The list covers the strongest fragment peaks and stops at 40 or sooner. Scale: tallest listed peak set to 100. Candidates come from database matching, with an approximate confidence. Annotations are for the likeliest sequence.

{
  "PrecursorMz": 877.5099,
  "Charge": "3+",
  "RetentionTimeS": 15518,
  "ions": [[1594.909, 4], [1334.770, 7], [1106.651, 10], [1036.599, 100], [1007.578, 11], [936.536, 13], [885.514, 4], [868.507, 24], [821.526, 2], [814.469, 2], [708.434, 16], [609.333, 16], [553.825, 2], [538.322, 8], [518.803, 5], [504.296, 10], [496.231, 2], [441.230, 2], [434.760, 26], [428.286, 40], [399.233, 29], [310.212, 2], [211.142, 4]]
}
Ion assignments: 211.142 [internal-PL] | 310.212 [internal-VPL] | 399.233 [b4] | 428.286 [y4] | 434.760 [y8(2+)] | 441.230 [internal-PTEI] | 504.296 [b10(2+)] | 518.803 [y10(2+)] | 538.322 [internal-PLVLD] | 553.825 [b11(2+)] | 708.434 [b7] | 821.526 [b8] | 868.507 [y8] | 936.536 [b9] | 1007.578 [b10] | 1036.599 [y10] | 1106.651 [b11] | 1334.770 [b13] | 1594.909 [b15]
ID: NKGVPLVLDAVIDFLPAPTEIPAIK, 90%
Mods: none; Molecular formula: C124H204N28O34; Theoretical neutral mass: 2629.5095 Da; Precursor error: -0.6 ppm; Intensity explained: 93%; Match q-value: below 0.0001; Protein match: Elongation factor G 1 (fusA, Q88QN8); Protein positions: 272-296; Protein's organism: Pseudomonas putida

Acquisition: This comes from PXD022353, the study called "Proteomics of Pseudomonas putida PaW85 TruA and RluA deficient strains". The sample comes from Pseudomonas putida KT2440. Sample conditions: strain: PaW85 (KT2440 isogenic); material: whole cells; genotype: wild type; medium: M9 glucose + casamino acids; time: mid-log phase. The proteins were cleaved with trypsin. The mass spectrometer was LTQ Orbitrap XL.